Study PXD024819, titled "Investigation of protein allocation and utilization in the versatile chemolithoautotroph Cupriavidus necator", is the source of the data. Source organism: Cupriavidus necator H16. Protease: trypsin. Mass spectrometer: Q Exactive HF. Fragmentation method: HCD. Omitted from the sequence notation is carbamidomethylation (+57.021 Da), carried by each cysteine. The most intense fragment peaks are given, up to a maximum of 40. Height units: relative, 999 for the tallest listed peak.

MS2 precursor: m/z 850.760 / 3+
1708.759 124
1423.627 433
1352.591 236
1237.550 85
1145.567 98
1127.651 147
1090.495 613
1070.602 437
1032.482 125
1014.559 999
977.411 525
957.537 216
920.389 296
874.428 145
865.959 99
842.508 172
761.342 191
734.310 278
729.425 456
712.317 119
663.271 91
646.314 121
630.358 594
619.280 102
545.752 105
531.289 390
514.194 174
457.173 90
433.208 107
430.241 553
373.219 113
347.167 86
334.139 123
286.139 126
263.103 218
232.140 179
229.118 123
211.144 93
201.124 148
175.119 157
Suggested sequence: [-17.0265]-QLDAHDAWGLFDAIGDLVVTGPTR (0.99)
Modifications: cyclisation to pyroglutamate on the N-terminus
Calculated mass: 2549.2551 Da
Explained intensity: 80%
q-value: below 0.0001
From protein: Dehydrogenase related to lactate dehydrogenases (ldhA, Q0KEE3)
Position in protein: 400-423
Protein's organism: Cupriavidus necator
Neutral mass: 2549.258 Da
Residues the ladder does not order: Q1-D6, P22-T23
Interpreted peaks:
1708.759 124 [b16]
1423.627 433 [b13]
1352.591 236 [b12]
1237.550 85 [?]
1145.567 98 [?]
1127.651 147 [y11]
1090.495 613 [b10]
1070.602 437 [?]
1032.482 125 [?]
1014.559 999 [y10]
977.411 525 [b9]
957.537 216 [y9]
920.389 296 [b8]
874.428 145 [?]
865.959 99 [?]
842.508 172 [y8]
761.342 191 [?]
734.310 278 [b7]
729.425 456 [y7]
712.317 119 [b13++]
663.271 91 [b6]
646.314 121 [?]
630.358 594 [y6]
619.280 102 [b11++]
545.752 105 [b10++]
531.289 390 [y5]
514.194 174 [?]
457.173 90 [?]
433.208 107 [internal GLFD]
430.241 553 [y4]
373.219 113 [y3]
347.167 86 [?]
334.139 123 [internal FDA]
286.139 126 [internal IGD]
263.103 218 [internal FD]
232.140 179 [?]
229.118 123 [internal LD]
211.144 93 [?]
201.124 148 [internal VT]
175.119 157 [y1]